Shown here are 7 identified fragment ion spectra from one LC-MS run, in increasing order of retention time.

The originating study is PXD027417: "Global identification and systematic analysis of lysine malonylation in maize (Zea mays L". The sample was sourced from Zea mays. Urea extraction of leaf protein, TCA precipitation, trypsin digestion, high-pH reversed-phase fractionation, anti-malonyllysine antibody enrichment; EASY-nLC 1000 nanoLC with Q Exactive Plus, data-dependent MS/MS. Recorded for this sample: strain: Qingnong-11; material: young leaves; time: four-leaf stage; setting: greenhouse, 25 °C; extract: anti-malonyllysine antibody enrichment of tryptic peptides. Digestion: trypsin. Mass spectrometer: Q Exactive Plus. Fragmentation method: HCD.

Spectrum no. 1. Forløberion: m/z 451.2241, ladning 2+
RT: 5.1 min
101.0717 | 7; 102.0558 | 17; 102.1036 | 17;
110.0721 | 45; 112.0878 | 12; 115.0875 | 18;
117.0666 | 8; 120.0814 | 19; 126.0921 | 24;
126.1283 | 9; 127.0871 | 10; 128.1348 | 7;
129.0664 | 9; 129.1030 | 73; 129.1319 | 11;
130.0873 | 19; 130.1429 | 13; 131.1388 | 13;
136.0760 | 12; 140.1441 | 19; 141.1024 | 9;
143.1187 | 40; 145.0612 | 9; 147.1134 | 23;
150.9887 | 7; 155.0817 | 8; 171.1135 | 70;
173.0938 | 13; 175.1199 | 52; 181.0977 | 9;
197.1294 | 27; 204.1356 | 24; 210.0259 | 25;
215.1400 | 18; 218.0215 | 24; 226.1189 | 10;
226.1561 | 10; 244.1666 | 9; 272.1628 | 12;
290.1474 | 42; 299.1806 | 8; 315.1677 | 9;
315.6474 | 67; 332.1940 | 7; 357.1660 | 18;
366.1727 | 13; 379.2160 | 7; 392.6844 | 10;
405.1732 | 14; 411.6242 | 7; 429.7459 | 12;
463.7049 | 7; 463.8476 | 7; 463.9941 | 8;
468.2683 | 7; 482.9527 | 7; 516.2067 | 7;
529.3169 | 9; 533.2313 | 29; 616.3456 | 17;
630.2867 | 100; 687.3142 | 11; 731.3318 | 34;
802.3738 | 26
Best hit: VATPQDDR
Confidence in the match: 99%
PTMs: none
Calculated monoisotopic mass: 900.4301 Da
Intensity explained: 48%
Order not shown by the fragments: none
Interpreted peaks:
101.0717 | 7 imm Q; 102.0558 | 17 none; 102.1036 | 17 none;
110.0721 | 45 none; 112.0878 | 12 imm R-NH3; 115.0875 | 18 none;
117.0666 | 8 none; 120.0814 | 19 none; 126.0921 | 24 none;
126.1283 | 9 none; 127.0871 | 10 none; 128.1348 | 7 none;
129.0664 | 9 none; 129.1030 | 73 none; 129.1319 | 11 none;
130.0873 | 19 none; 130.1429 | 13 none; 131.1388 | 13 none;
136.0760 | 12 none; 140.1441 | 19 none; 141.1024 | 9 none;
143.1187 | 40 a2; 145.0612 | 9 none; 147.1134 | 23 none;
150.9887 | 7 none; 155.0817 | 8 int AT-H2O; 171.1135 | 70 b2;
173.0938 | 13 int AT; 175.1199 | 52 y1; 181.0977 | 9 none;
197.1294 | 27 none; 204.1356 | 24 none; 210.0259 | 25 none;
215.1400 | 18 none; 218.0215 | 24 none; 226.1189 | 10 int PQ;
226.1561 | 10 none; 244.1666 | 9 a3; 272.1628 | 12 b3;
290.1474 | 42 y2; 299.1806 | 8 none; 315.1677 | 9 none;
315.6474 | 67 y5++; 332.1940 | 7 none; 357.1660 | 18 y6-H2O++;
366.1727 | 13 y6++; 379.2160 | 7 none; 392.6844 | 10 y7-H2O++;
405.1732 | 14 y3; 411.6242 | 7 none; 429.7459 | 12 none;
463.7049 | 7 none; 463.8476 | 7 none; 463.9941 | 8 none;
468.2683 | 7 none; 482.9527 | 7 none; 516.2067 | 7 y4-NH3;
529.3169 | 9 none; 533.2313 | 29 y4; 616.3456 | 17 none;
630.2867 | 100 y5; 687.3142 | 11 none; 731.3318 | 34 y6;
802.3738 | 26 y7

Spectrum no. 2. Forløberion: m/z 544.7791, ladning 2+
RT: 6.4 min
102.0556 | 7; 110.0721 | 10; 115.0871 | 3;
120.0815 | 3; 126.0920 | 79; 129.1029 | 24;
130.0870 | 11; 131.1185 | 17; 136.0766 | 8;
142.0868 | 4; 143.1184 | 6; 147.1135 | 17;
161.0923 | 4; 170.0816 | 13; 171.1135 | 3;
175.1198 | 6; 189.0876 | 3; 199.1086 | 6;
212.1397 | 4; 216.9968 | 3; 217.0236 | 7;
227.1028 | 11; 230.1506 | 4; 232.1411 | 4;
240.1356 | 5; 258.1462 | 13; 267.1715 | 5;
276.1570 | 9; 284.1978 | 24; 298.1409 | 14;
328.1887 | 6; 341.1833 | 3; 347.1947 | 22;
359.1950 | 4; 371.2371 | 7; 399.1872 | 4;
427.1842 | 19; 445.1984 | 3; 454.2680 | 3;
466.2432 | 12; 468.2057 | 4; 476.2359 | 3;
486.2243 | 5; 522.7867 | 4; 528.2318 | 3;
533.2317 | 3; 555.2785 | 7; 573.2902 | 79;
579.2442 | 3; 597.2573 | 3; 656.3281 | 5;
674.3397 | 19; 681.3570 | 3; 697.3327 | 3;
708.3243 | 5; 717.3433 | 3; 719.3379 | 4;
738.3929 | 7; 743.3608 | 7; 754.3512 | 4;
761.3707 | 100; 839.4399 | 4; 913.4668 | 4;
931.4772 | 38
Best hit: IK(+86.00)STPEAEK
Confidence in the match: 99%
PTMs: malonylation on K2
Calculated monoisotopic mass: 1087.5397 Da
Intensity explained: 54%
Order not shown by the fragments: I1-K2
Interpreted peaks:
102.0556 | 7 imm E; 110.0721 | 10 none; 115.0871 | 3 none;
120.0815 | 3 none; 126.0920 | 79 none; 129.1029 | 24 y1-H2O;
130.0870 | 11 y1-NH3; 131.1185 | 17 none; 136.0766 | 8 none;
142.0868 | 4 none; 143.1184 | 6 none; 147.1135 | 17 y1;
161.0923 | 4 int ST-CO; 170.0816 | 13 none; 171.1135 | 3 int TP-CO;
175.1198 | 6 none; 189.0876 | 3 int ST; 199.1086 | 6 int TP;
212.1397 | 4 none; 216.9968 | 3 none; 217.0236 | 7 none;
227.1028 | 11 int PE; 230.1506 | 4 none; 232.1411 | 4 none;
240.1356 | 5 none; 258.1462 | 13 y2-H2O; 267.1715 | 5 none;
276.1570 | 9 y2; 284.1978 | 24 none; 298.1409 | 14 int PEA;
328.1887 | 6 b2; 341.1833 | 3 none; 347.1947 | 22 y3;
359.1950 | 4 none; 371.2371 | 7 none; 399.1872 | 4 int TPEA;
427.1842 | 19 int PEAE; 445.1984 | 3 none; 454.2680 | 3 none;
466.2432 | 12 none; 468.2057 | 4 none; 476.2359 | 3 y4;
486.2243 | 5 none; 522.7867 | 4 none; 528.2318 | 3 none;
533.2317 | 3 none; 555.2785 | 7 y5-H2O; 573.2902 | 79 y5;
579.2442 | 3 none; 597.2573 | 3 none; 656.3281 | 5 y6-H2O;
674.3397 | 19 y6; 681.3570 | 3 none; 697.3327 | 3 none;
708.3243 | 5 none; 717.3433 | 3 none; 719.3379 | 4 none;
738.3929 | 7 none; 743.3608 | 7 y7-H2O; 754.3512 | 4 none;
761.3707 | 100 y7; 839.4399 | 4 none; 913.4668 | 4 none;
931.4772 | 38 none

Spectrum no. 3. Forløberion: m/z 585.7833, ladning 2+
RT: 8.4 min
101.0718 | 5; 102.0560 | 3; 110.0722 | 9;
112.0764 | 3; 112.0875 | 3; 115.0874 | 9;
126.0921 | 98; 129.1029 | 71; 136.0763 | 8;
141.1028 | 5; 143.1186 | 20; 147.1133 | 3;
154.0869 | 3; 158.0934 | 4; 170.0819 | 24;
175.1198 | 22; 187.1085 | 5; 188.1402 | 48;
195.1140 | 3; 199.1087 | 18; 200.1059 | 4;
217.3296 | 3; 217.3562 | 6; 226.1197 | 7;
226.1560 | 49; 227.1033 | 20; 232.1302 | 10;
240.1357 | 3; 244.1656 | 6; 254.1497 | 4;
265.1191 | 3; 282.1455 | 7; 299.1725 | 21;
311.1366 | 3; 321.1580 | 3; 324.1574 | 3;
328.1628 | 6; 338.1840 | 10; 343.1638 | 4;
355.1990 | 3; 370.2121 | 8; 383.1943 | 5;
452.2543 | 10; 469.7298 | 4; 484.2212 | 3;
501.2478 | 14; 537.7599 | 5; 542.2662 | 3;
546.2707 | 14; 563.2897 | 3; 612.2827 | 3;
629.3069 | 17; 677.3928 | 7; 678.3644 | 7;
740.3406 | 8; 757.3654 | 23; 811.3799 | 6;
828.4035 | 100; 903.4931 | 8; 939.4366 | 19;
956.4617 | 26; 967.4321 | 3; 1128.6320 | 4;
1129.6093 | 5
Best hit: K(+86.00)QAQQYYR
Confidence in the match: 99%
PTMs: malonylation on K1
Calculated monoisotopic mass: 1169.5465 Da
Intensity explained: 34%
Order not shown by the fragments: none
Interpreted peaks:
101.0718 | 5 imm Q; 102.0560 | 3 none; 110.0722 | 9 none;
112.0764 | 3 none; 112.0875 | 3 imm R-NH3; 115.0874 | 9 none;
126.0921 | 98 none; 129.1029 | 71 none; 136.0763 | 8 imm Y;
141.1028 | 5 none; 143.1186 | 20 none; 147.1133 | 3 none;
154.0869 | 3 none; 158.0934 | 4 y1-NH3; 170.0819 | 24 none;
175.1198 | 22 y1; 187.1085 | 5 a1; 188.1402 | 48 none;
195.1140 | 3 none; 199.1087 | 18 none; 200.1059 | 4 none;
217.3296 | 3 none; 217.3562 | 6 none; 226.1197 | 7 none;
226.1560 | 49 none; 227.1033 | 20 none; 232.1302 | 10 none;
240.1357 | 3 none; 244.1656 | 6 none; 254.1497 | 4 none;
265.1191 | 3 none; 282.1455 | 7 none; 299.1725 | 21 none;
311.1366 | 3 none; 321.1580 | 3 y2-NH3; 324.1574 | 3 none;
328.1628 | 6 int QAQ; 338.1840 | 10 y2; 343.1638 | 4 b2;
355.1990 | 3 none; 370.2121 | 8 none; 383.1943 | 5 none;
452.2543 | 10 none; 469.7298 | 4 none; 484.2212 | 3 y3-NH3;
501.2478 | 14 y3; 537.7599 | 5 none; 542.2662 | 3 none;
546.2707 | 14 none; 563.2897 | 3 none; 612.2827 | 3 y4-NH3;
629.3069 | 17 y4; 677.3928 | 7 none; 678.3644 | 7 none;
740.3406 | 8 y5-NH3; 757.3654 | 23 y5; 811.3799 | 6 y6-NH3;
828.4035 | 100 y6; 903.4931 | 8 none; 939.4366 | 19 y7-NH3;
956.4617 | 26 y7; 967.4321 | 3 none; 1128.6320 | 4 none;
1129.6093 | 5 none

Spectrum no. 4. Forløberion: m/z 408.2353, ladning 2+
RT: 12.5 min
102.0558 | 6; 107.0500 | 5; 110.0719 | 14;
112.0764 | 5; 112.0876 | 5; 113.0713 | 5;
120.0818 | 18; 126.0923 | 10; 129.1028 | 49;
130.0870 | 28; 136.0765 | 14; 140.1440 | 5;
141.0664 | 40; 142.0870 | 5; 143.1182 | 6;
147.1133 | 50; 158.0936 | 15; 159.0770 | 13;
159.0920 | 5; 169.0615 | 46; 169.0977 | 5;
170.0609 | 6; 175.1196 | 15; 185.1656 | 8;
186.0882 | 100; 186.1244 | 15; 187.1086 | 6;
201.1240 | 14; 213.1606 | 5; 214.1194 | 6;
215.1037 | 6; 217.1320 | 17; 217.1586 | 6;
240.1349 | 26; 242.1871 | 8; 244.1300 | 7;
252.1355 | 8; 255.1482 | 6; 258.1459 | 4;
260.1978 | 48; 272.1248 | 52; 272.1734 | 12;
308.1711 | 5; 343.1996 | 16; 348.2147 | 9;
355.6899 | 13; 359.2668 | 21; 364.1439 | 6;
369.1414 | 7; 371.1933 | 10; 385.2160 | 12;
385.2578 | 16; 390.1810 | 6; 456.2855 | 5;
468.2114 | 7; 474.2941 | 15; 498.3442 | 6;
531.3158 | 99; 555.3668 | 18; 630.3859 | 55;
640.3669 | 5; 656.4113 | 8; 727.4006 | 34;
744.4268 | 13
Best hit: ANVGDVLK
Confidence in the match: 99%
PTMs: none
Calculated monoisotopic mass: 814.4549 Da
Intensity explained: 64%
Order not shown by the fragments: none
Interpreted peaks:
102.0558 | 6 none; 107.0500 | 5 none; 110.0719 | 14 none;
112.0764 | 5 none; 112.0876 | 5 none; 113.0713 | 5 none;
120.0818 | 18 none; 126.0923 | 10 none; 129.1028 | 49 y1-H2O;
130.0870 | 28 y1-NH3; 136.0765 | 14 none; 140.1440 | 5 none;
141.0664 | 40 none; 142.0870 | 5 none; 143.1182 | 6 none;
147.1133 | 50 y1; 158.0936 | 15 a2; 159.0770 | 13 none;
159.0920 | 5 none; 169.0615 | 46 b2-NH3; 169.0977 | 5 none;
170.0609 | 6 none; 175.1196 | 15 none; 185.1656 | 8 int VL-CO;
186.0882 | 100 b2; 186.1244 | 15 int NV-CO; 187.1086 | 6 int DV-CO;
201.1240 | 14 none; 213.1606 | 5 int VL; 214.1194 | 6 int NV;
215.1037 | 6 int DV; 217.1320 | 17 none; 217.1586 | 6 none;
240.1349 | 26 none; 242.1871 | 8 y2-H2O; 244.1300 | 7 none;
252.1355 | 8 none; 255.1482 | 6 none; 258.1459 | 4 none;
260.1978 | 48 y2; 272.1248 | 52 int VGD; 272.1734 | 12 none;
308.1711 | 5 none; 343.1996 | 16 none; 348.2147 | 9 none;
355.6899 | 13 none; 359.2668 | 21 y3; 364.1439 | 6 none;
369.1414 | 7 none; 371.1933 | 10 int VGDV; 385.2160 | 12 int GDVL;
385.2578 | 16 none; 390.1810 | 6 none; 456.2855 | 5 y4-H2O;
468.2114 | 7 none; 474.2941 | 15 y4; 498.3442 | 6 none;
531.3158 | 99 y5; 555.3668 | 18 none; 630.3859 | 55 y6;
640.3669 | 5 none; 656.4113 | 8 none; 727.4006 | 34 y7-NH3;
744.4268 | 13 y7

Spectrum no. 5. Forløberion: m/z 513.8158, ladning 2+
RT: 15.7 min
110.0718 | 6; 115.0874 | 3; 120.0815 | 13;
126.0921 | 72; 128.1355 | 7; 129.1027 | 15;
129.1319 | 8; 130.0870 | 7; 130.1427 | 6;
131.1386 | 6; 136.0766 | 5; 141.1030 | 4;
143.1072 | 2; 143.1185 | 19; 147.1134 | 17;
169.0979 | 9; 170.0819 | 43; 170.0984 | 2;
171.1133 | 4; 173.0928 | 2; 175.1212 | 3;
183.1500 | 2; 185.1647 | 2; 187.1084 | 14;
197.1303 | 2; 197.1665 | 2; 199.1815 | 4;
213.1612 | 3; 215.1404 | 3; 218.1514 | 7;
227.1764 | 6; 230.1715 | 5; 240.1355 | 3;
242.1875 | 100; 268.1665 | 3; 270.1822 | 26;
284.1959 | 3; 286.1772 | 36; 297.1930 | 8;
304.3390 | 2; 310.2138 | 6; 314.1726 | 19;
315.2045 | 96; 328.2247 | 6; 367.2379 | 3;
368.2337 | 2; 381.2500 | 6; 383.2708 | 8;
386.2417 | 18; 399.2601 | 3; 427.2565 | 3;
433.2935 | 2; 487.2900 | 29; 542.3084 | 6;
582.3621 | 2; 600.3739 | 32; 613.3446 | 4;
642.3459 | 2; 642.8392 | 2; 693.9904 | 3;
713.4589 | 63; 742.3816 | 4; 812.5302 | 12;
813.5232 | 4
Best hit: K(+86.00)VIITAPAK
Confidence in the match: 99%
PTMs: malonylation on K1
Calculated monoisotopic mass: 1025.6121 Da
Intensity explained: 54%
From protein: Glyceraldehyde-3-phosphate dehydrogenase (GAPB, A0A8J8Y5K4)
Order not shown by the fragments: none
Interpreted peaks:
110.0718 | 6 none; 115.0874 | 3 none; 120.0815 | 13 none;
126.0921 | 72 none; 128.1355 | 7 none; 129.1027 | 15 y1-H2O;
129.1319 | 8 none; 130.0870 | 7 y1-NH3; 130.1427 | 6 none;
131.1386 | 6 none; 136.0766 | 5 none; 141.1030 | 4 int AP-CO;
143.1072 | 2 none; 143.1185 | 19 none; 147.1134 | 17 y1;
169.0979 | 9 int AP; 170.0819 | 43 none; 170.0984 | 2 int AP isotope;
171.1133 | 4 none; 173.0928 | 2 int TA; 175.1212 | 3 none;
183.1500 | 2 none; 185.1647 | 2 int VI-CO; 187.1084 | 14 a1;
197.1303 | 2 int IT-H2O; 197.1665 | 2 none; 199.1815 | 4 int II-CO;
213.1612 | 3 int VI; 215.1404 | 3 int IT; 218.1514 | 7 y2;
227.1764 | 6 int II; 230.1715 | 5 none; 240.1355 | 3 int APA;
242.1875 | 100 none; 268.1665 | 3 none; 270.1822 | 26 none;
284.1959 | 3 none; 286.1772 | 36 a2; 297.1930 | 8 y3-H2O;
304.3390 | 2 none; 310.2138 | 6 int IIT-H2O; 314.1726 | 19 b2;
315.2045 | 96 y3; 328.2247 | 6 int IIT; 367.2379 | 3 none;
368.2337 | 2 y4-H2O; 381.2500 | 6 none; 383.2708 | 8 none;
386.2417 | 18 y4; 399.2601 | 3 a3; 427.2565 | 3 b3;
433.2935 | 2 none; 487.2900 | 29 y5; 542.3084 | 6 none;
582.3621 | 2 y6-H2O; 600.3739 | 32 y6; 613.3446 | 4 none;
642.3459 | 2 none; 642.8392 | 2 none; 693.9904 | 3 none;
713.4589 | 63 y7; 742.3816 | 4 none; 812.5302 | 12 y8;
813.5232 | 4 y8 isotope

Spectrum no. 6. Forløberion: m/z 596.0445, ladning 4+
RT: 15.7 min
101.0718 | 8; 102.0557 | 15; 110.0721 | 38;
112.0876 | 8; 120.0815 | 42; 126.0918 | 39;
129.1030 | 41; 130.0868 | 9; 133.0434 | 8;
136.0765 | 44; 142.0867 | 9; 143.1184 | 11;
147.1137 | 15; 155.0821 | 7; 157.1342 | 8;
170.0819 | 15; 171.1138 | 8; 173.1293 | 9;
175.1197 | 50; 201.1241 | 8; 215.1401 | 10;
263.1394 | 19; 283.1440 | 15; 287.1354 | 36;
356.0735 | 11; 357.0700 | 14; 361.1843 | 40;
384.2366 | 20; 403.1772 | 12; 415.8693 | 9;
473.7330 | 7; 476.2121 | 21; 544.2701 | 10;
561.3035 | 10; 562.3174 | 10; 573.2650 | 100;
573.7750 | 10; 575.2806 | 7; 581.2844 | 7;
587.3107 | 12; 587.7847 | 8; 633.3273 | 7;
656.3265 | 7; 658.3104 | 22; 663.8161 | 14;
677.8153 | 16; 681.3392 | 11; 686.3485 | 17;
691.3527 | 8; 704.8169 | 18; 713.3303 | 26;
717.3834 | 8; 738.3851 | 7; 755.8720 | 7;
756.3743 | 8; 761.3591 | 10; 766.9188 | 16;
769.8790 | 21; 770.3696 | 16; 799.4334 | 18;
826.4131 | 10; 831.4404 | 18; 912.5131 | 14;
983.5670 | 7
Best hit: RVQC(+57.02)NM(+15.99)GAK(+86.00)NHAIILPDADR
Confidence in the match: 99%
PTMs: carbamidomethylation on C4, oxidation on M6 and malonylation on K9
Calculated monoisotopic mass: 2380.1376 Da
Intensity explained: 43%
Order not shown by the fragments: R1-Q3, G7-A12, A18-D19
Interpreted peaks:
101.0718 | 8 imm Q; 102.0557 | 15 none; 110.0721 | 38 imm H;
112.0876 | 8 imm R-NH3; 120.0815 | 42 b2-NH3++; 126.0918 | 39 none;
129.1030 | 41 none; 130.0868 | 9 none; 133.0434 | 8 imm C(cam);
136.0765 | 44 none; 142.0867 | 9 none; 143.1184 | 11 none;
147.1137 | 15 none; 155.0821 | 7 none; 157.1342 | 8 none;
170.0819 | 15 none; 171.1138 | 8 none; 173.1293 | 9 none;
175.1197 | 50 y1; 201.1241 | 8 none; 215.1401 | 10 none;
263.1394 | 19 none; 283.1440 | 15 none; 287.1354 | 36 y5++;
356.0735 | 11 none; 357.0700 | 14 none; 361.1843 | 40 y3;
384.2366 | 20 b3; 403.1772 | 12 b6++; 415.8693 | 9 none;
473.7330 | 7 none; 476.2121 | 21 y4; 544.2701 | 10 b4;
561.3035 | 10 none; 562.3174 | 10 none; 573.2650 | 100 y5;
573.7750 | 10 none; 575.2806 | 7 none; 581.2844 | 7 none;
587.3107 | 12 none; 587.7847 | 8 none; 633.3273 | 7 none;
656.3265 | 7 none; 658.3104 | 22 b5; 663.8161 | 14 none;
677.8153 | 16 none; 681.3392 | 11 none; 686.3485 | 17 y6;
691.3527 | 8 none; 704.8169 | 18 none; 713.3303 | 26 none;
717.3834 | 8 none; 738.3851 | 7 none; 755.8720 | 7 none;
756.3743 | 8 none; 761.3591 | 10 none; 766.9188 | 16 none;
769.8790 | 21 none; 770.3696 | 16 none; 799.4334 | 18 y7;
826.4131 | 10 none; 831.4404 | 18 none; 912.5131 | 14 y8;
983.5670 | 7 none

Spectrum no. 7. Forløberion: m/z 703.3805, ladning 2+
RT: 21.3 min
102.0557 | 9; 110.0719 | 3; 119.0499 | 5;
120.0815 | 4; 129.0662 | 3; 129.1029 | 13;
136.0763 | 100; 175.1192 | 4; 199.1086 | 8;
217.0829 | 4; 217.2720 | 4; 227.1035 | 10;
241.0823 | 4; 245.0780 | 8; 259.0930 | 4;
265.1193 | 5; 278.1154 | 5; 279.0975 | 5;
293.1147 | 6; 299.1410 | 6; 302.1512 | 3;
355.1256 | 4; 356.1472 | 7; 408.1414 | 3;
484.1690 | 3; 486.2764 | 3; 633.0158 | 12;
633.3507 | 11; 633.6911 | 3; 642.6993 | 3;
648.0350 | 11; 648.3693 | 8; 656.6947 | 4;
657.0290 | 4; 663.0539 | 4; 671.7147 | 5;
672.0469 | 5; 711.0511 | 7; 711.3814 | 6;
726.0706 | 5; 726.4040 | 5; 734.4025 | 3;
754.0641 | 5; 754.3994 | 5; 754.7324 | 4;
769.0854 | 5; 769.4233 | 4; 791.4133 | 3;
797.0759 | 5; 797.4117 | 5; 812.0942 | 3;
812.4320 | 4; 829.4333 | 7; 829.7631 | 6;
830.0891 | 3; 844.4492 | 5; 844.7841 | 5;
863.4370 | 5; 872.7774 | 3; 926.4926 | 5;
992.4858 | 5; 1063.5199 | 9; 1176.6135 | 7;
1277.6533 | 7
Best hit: KTLAEEVNQAFR
Confidence in the match: 90%
PTMs: none
Calculated monoisotopic mass: 1404.7361 Da
Intensity explained: 13%
Order not shown by the fragments: V7-F11
Interpreted peaks:
102.0557 | 9 imm E; 110.0719 | 3 none; 119.0499 | 5 none;
120.0815 | 4 imm F; 129.0662 | 3 none; 129.1029 | 13 none;
136.0763 | 100 none; 175.1192 | 4 y1; 199.1086 | 8 none;
217.0829 | 4 none; 217.2720 | 4 none; 227.1035 | 10 none;
241.0823 | 4 none; 245.0780 | 8 none; 259.0930 | 4 none;
265.1193 | 5 none; 278.1154 | 5 none; 279.0975 | 5 none;
293.1147 | 6 none; 299.1410 | 6 none; 302.1512 | 3 none;
355.1256 | 4 none; 356.1472 | 7 none; 408.1414 | 3 none;
484.1690 | 3 none; 486.2764 | 3 none; 633.0158 | 12 none;
633.3507 | 11 none; 633.6911 | 3 none; 642.6993 | 3 none;
648.0350 | 11 none; 648.3693 | 8 none; 656.6947 | 4 none;
657.0290 | 4 none; 663.0539 | 4 none; 671.7147 | 5 none;
672.0469 | 5 none; 711.0511 | 7 none; 711.3814 | 6 none;
726.0706 | 5 none; 726.4040 | 5 none; 734.4025 | 3 y6;
754.0641 | 5 none; 754.3994 | 5 b7-NH3; 754.7324 | 4 none;
769.0854 | 5 none; 769.4233 | 4 none; 791.4133 | 3 none;
797.0759 | 5 none; 797.4117 | 5 none; 812.0942 | 3 none;
812.4320 | 4 none; 829.4333 | 7 none; 829.7631 | 6 none;
830.0891 | 3 none; 844.4492 | 5 none; 844.7841 | 5 none;
863.4370 | 5 y7; 872.7774 | 3 none; 926.4926 | 5 none;
992.4858 | 5 y8; 1063.5199 | 9 y9; 1176.6135 | 7 y10;
1277.6533 | 7 y11